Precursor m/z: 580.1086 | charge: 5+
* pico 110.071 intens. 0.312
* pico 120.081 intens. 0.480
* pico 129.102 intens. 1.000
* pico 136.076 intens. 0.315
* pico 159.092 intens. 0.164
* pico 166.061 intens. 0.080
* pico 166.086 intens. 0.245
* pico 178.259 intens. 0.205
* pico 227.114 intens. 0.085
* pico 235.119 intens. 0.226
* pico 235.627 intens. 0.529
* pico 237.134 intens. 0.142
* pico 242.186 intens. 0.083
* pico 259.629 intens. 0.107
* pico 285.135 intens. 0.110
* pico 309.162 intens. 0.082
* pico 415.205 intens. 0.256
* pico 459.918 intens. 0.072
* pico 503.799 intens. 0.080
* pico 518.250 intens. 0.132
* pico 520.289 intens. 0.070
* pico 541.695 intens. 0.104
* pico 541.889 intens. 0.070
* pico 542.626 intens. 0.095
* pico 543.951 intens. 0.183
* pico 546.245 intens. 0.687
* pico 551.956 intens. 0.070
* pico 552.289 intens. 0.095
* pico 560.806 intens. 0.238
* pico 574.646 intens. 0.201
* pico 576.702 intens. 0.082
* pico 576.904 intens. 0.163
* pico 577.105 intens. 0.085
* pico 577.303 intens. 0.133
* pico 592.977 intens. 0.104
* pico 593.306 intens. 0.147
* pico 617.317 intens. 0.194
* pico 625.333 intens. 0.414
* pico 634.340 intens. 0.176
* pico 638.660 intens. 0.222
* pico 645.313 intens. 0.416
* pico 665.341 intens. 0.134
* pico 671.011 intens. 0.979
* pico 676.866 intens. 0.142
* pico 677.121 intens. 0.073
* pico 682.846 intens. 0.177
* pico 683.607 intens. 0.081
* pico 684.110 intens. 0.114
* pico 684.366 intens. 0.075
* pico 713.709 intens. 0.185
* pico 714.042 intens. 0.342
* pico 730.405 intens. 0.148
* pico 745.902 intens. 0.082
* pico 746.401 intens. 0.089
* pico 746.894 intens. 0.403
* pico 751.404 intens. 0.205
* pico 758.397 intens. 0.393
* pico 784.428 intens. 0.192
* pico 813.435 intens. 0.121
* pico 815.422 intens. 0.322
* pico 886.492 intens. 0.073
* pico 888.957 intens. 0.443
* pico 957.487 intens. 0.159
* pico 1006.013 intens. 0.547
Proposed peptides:
1) SRNGMVLKPHFHKDWQRRVATWF (confidence 0.99)
PTMs: none; Formula: C133H198N42O30S; Mass error: +3.0 ppm; Explained intensity: 71%; Bonds covered: 12 of 22; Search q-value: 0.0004; Organism: Homo sapiens; Observed mass: 2895.507 Da; Residues whose order the peaks leave open: S1-G4, W15-W22
What each peak is:
* pico 110.071 intens. 0.312 <immonium H>
* pico 120.081 intens. 0.480 <immonium F>
* pico 129.102 intens. 1.000 <?>
* pico 136.076 intens. 0.315 <?>
* pico 159.092 intens. 0.164 <immonium W>
* pico 166.061 intens. 0.080 <?>
* pico 166.086 intens. 0.245 <y1>
* pico 178.259 intens. 0.205 <?>
* pico 227.114 intens. 0.085 <b2-17>
* pico 235.119 intens. 0.226 <internal-PH>
* pico 235.627 intens. 0.529 <?>
* pico 237.134 intens. 0.142 <?>
* pico 242.186 intens. 0.083 <internal-LK>
* pico 259.629 intens. 0.107 <?>
* pico 285.135 intens. 0.110 <internal-HF>
* pico 309.162 intens. 0.082 <?>
* pico 415.205 intens. 0.256 <b4>
* pico 459.918 intens. 0.072 <?>
* pico 503.799 intens. 0.080 <?>
* pico 518.250 intens. 0.132 <a5>
* pico 520.289 intens. 0.070 <?>
* pico 541.695 intens. 0.104 <?>
* pico 541.889 intens. 0.070 <?>
* pico 542.626 intens. 0.095 <?>
* pico 543.951 intens. 0.183 <y12(3+)>
* pico 546.245 intens. 0.687 <b5>
* pico 551.956 intens. 0.070 <?>
* pico 552.289 intens. 0.095 <b10-17(2+)>
* pico 560.806 intens. 0.238 <b10(2+)>
* pico 574.646 intens. 0.201 <?>
* pico 576.702 intens. 0.082 <parent-17(5+)>
* pico 576.904 intens. 0.163 <parent-17(5+) 13C>
* pico 577.105 intens. 0.085 <parent-17(5+) 13C2>
* pico 577.303 intens. 0.133 <parent-17(5+) 13C3>
* pico 592.977 intens. 0.104 <y13(3+)>
* pico 593.306 intens. 0.147 <y13(3+) 13C>
* pico 617.317 intens. 0.194 <a6>
* pico 625.333 intens. 0.414 <y9(2+)>
* pico 634.340 intens. 0.176 <b11(2+)>
* pico 638.660 intens. 0.222 <y14(3+)>
* pico 645.313 intens. 0.416 <b6>
* pico 665.341 intens. 0.134 <?>
* pico 671.011 intens. 0.979 <y15(3+)>
* pico 676.866 intens. 0.142 <?>
* pico 677.121 intens. 0.073 <?>
* pico 682.846 intens. 0.177 <y10(2+)>
* pico 683.607 intens. 0.081 <?>
* pico 684.110 intens. 0.114 <?>
* pico 684.366 intens. 0.075 <?>
* pico 713.709 intens. 0.185 <y16(3+)>
* pico 714.042 intens. 0.342 <y16(3+) 13C>
* pico 730.405 intens. 0.148 <a7>
* pico 745.902 intens. 0.082 <?>
* pico 746.401 intens. 0.089 <?>
* pico 746.894 intens. 0.403 <y11(2+)>
* pico 751.404 intens. 0.205 <y17(3+)>
* pico 758.397 intens. 0.393 <b7>
* pico 784.428 intens. 0.192 <y18(3+)>
* pico 813.435 intens. 0.121 <?>
* pico 815.422 intens. 0.322 <y12(2+)>
* pico 886.492 intens. 0.073 <b8>
* pico 888.957 intens. 0.443 <y13(2+)>
* pico 957.487 intens. 0.159 <y14(2+)>
* pico 1006.013 intens. 0.547 <y15(2+)>

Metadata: Organism of origin: Homo sapiens. Experimental condition: material: brain tumor tissue; clinical group: medulloblastoma; extract: HLA class II immunoprecipitation (Tü39 and L243). Digestion protocol: none (no protease). The measurements used Orbitrap Fusion Lumos as the mass spectrometer and HCD for fragmentation.